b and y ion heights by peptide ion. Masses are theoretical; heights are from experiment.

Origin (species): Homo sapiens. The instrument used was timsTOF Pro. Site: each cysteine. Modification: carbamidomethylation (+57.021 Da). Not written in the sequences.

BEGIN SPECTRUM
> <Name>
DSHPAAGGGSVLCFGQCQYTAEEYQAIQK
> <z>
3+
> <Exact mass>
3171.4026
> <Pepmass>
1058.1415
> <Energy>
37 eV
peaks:
388.26   51 y3
459.29   93 y4
525.25   97 b12++
587.35   100 y5
750.41   33 y6
837.35   55 b10
851.36   57 b17++
915.39   71 b18++
1049.50   55 b12
1062.46   28 y17++
END SPECTRUM

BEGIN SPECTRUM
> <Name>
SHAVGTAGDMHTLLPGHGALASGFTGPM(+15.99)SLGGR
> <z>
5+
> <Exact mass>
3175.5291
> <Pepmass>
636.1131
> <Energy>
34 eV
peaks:
245.14   62 y5++
289.16   60 y3
296.14   59 b3
367.19   97 y7++
395.20   100 b4
395.70   77 y8++
402.25   75 y4
446.22   67 y9++
452.23   60 b5
489.28   87 y5
636.31   88 y6
733.37   38 y7
790.39   72 y8
796.36   56 b9
891.44   60 y9
927.40   78 b10
END SPECTRUM

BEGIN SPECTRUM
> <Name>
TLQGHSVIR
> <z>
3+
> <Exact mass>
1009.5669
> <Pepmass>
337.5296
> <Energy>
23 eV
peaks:
288.20   76 y2
387.27   79 y3
474.30   59 y4
611.36   35 y5
668.38   100 y6
END SPECTRUM

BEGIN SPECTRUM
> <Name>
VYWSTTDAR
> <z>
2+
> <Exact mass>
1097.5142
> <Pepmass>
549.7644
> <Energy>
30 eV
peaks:
246.16   33 y2
462.23   18 y4
536.25   16 b4
563.28   29 y5
650.31   45 y6
836.39   100 y7
999.45   20 y8
END SPECTRUM

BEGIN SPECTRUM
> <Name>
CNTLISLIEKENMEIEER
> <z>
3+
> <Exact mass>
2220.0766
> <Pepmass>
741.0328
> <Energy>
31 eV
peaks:
275.08   45 b2
304.16   71 y2
376.13   70 b3
433.20   48 y3
489.21   59 b4
546.29   41 y4
602.30   36 b5
651.34   74 b11++
710.34   51 y11++
766.88   70 y12++
806.37   71 y6
810.40   100 y13++
866.94   35 y14++
894.95   86 b15++
920.41   55 y7
923.48   52 y15++
974.01   65 y16++
1049.46   23 y8
1177.55   26 y9
END SPECTRUM

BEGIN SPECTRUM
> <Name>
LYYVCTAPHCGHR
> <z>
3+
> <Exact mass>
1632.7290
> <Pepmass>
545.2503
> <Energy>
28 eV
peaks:
277.15   21 b2
312.18   13 y2
333.65   18 y5++
369.20   40 y3
382.17   35 y6++
417.69   13 y7++
440.22   25 b3
468.22   14 y8++
529.23   30 y4
539.29   9 b4
548.23   100 y9++
597.77   43 y10++
661.79   18 b11++
666.29   36 y5
679.30   65 y11++
760.83   26 y12++
763.34   94 y6
800.36   16 b6
834.38   35 y7
935.43   35 y8
1095.46   24 y9
1194.53   14 y10
END SPECTRUM

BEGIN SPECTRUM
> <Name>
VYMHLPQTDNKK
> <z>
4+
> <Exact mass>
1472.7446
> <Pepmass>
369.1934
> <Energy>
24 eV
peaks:
389.25   100 y3
394.18   95 b3
605.33   77 y5
733.38   52 y6
830.44   64 y7
END SPECTRUM

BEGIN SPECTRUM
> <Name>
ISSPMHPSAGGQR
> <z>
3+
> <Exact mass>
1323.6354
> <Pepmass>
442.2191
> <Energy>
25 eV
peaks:
417.22   40 y4
470.72   38 y9++
488.26   36 y5
519.25   44 y10++
562.77   51 y11++
575.29   57 y6
606.28   41 y12++
672.34   100 y7
809.40   38 y8
940.44   32 y9
END SPECTRUM

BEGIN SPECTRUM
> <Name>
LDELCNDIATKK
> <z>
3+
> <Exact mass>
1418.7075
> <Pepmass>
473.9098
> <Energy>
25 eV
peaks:
229.12   29 b2
275.21   16 y2
358.16   80 b3
376.26   39 y3
447.29   77 y4
471.24   84 b4
475.24   100 y8++
531.78   74 y9++
560.38   21 y5
596.31   46 y10++
631.28   41 b5
653.82   64 y11++
675.40   63 y6
789.45   37 y7
860.35   25 b7
949.48   43 y8
1062.56   12 y9
END SPECTRUM

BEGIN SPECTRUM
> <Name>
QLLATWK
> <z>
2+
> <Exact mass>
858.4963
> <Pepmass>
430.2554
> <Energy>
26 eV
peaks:
242.15   39 b2
333.19   96 y2
355.23   38 b3
434.24   66 y3
505.28   100 y4
618.36   86 y5
731.45   19 y6
END SPECTRUM

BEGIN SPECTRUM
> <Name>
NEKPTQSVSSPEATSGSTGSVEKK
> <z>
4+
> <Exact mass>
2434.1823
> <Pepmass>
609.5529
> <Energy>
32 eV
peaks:
570.29   7 b5
698.35   100 b6
835.45   42 y8
892.47   39 y9
923.43   24 b19++
979.51   27 y10
1687.78   5 b17
END SPECTRUM

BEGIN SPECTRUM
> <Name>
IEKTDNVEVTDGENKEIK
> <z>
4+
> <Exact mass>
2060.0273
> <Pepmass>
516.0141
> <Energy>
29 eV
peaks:
260.20   54 y2
371.23   24 b3
409.22   8 y7++
466.74   95 y8++
517.26   46 y9++
517.33   62 y4
566.80   69 y10++
587.30   61 b5
622.80   83 b11++
631.38   30 y5
651.31   23 b12++
701.35   44 b6
772.86   61 b14++
800.41   37 b7
817.44   57 y7
836.90   100 b15++
932.47   41 y8
1033.52   93 y9
1261.63   22 y11
END SPECTRUM